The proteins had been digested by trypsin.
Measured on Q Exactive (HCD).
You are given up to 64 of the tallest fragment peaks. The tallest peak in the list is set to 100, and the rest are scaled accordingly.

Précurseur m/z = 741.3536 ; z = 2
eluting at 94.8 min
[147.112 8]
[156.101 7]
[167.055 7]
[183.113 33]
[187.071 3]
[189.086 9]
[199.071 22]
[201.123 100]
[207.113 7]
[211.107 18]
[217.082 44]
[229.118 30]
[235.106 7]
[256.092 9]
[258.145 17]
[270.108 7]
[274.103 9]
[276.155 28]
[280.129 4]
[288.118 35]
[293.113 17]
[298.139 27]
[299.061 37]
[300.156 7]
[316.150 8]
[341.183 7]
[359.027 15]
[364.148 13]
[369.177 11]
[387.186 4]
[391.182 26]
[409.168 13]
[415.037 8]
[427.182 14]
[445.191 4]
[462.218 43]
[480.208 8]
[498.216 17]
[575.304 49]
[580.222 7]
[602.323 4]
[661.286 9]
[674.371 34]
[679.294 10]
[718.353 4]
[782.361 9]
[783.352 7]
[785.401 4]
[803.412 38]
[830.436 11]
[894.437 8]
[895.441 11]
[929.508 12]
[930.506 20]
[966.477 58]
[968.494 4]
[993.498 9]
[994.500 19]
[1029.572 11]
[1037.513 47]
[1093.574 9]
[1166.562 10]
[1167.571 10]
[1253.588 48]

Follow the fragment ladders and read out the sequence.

The precursor at m/z 741.3536, charge 2+, has a neutral mass of 1480.693 Da.

y-ion ladder, read starting at the C-terminus, from H2O plus a proton (19.018):
y1 147.112: +128.094 = K
y2 276.155: +129.043 = E
y3 391.182: +115.027 = D
y4 462.218: +71.036 = A
y5 575.304: +113.086 = L/I
y6 674.371: +99.067 = V
y7 803.412: +129.041 = E
y8 966.477: +163.065 = Y
y9 1037.513: +71.036 = A
y10 1166.562: +129.049 = E
y11 1253.588: +87.026 = S
Delta mass, final y ion to intact peptide (MH+): 228.11 = a gap that could be D + L/I, or E + V, or M + P

b ladder (N-terminus first), start = proton (1.007):
b2 229.118: +228.111 = a gap that could be D + L/I, or E + V, or M + P
b3 316.150: +87.032 = S
b4 445.191: +129.041 = E
b6 679.294: +234.103 = a gap that could be A + Y, or F + S, or H + P

Putting the steps together: {228.111}SEAYEVLADEK. This is not a full sequence. Leu and Ile weigh the same, so both are written L.

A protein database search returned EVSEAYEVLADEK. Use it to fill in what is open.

The gap of 228.111 is EV, calculated 228.111.
The whole peptide comes to 1480.693 Da, against 1480.693 measured.

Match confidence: 99%
Peak identities:
mz,ion
147.112,y1
276.155,y2
391.182,y3
462.218,y4
575.304,y5
674.371,y6
803.412,y7
966.477,y8
1037.513,y9
1166.562,y10
1253.588,y11
229.118,b2
316.150,b3
445.191,b4
679.294,b6
258.145,y2-18
785.401,y7-18
211.107,b2-18
298.139,b3-18
427.182,b4-18
498.216,b5-18
661.286,b6-18
201.123,a2
187.071,AD internal
189.086,SE-28 internal
199.071,SE-18 internal
207.113,AY-28 internal
217.082,SE internal
235.106,AY internal
270.108,SEA-18 internal
288.118,SEA internal
293.113,YE internal
300.156,LAD internal
364.148,EAY internal
387.186,VSEA internal
1167.571,y10 M+1